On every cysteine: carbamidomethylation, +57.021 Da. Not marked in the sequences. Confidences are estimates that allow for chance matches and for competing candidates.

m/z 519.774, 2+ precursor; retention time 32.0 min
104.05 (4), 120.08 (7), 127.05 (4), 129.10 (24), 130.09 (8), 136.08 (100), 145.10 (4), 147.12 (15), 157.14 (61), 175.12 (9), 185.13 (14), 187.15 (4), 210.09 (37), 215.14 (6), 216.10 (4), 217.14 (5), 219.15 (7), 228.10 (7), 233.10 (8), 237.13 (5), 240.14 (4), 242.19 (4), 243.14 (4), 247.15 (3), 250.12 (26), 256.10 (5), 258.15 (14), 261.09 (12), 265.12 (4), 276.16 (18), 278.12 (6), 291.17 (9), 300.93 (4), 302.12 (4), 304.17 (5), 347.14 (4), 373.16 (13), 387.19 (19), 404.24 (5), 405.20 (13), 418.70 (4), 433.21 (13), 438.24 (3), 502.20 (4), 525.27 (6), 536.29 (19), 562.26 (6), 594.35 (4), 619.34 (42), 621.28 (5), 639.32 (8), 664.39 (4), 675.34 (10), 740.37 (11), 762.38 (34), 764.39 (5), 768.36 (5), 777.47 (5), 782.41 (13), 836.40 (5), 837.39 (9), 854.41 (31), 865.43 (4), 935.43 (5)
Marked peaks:
| m/z | ion |
|---|---|
| 147.12 | y(1) |
| 291.17 | y(3) |
| 438.24 | y(4) |
| 525.27 | y(5) |
| 639.32 | y(6) |
| 740.37 | y(7) |
| 854.41 | y(8) |
| 185.13 | b(2) |
| 129.10 | y(1)-H2O |
| 130.09 | y(1)-NH3 |
| 836.40 | y(8)-H2O |
| 837.39 | y(8)-NH3 |
| 418.70 | y(8)-H2O++ |
| 157.14 | a(2) |
| 120.08 | immonium F |
Assignment: AINTNSFSGK
Match confidence: 0.99
Formula: C44H71N13O16; Share of listed intensity explained: 28%; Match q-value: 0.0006; Organism: Carnobacterium divergens; Measured neutral mass: 1037.533 Da; Order not fixed by the main ion series: A1-I2, S8-G9
Probably co-isolated: NYSLEEER, charge 2, m/z 520.25; its peaks: y(1) 175.12, b(2) 278.12, y(2) 304.17, y(3) 433.21, y(4) 562.26, y(5) 675.34, y(6) 762.38

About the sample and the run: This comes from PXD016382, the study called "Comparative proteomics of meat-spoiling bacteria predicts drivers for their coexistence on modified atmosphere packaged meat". Experimental condition: material: bacterial cells; medium: meat simulation medium; time: exponential growth phase. Digestion enzyme: trypsin. Fragment spectra were generated by HCD and measured on Q Exactive HF-X.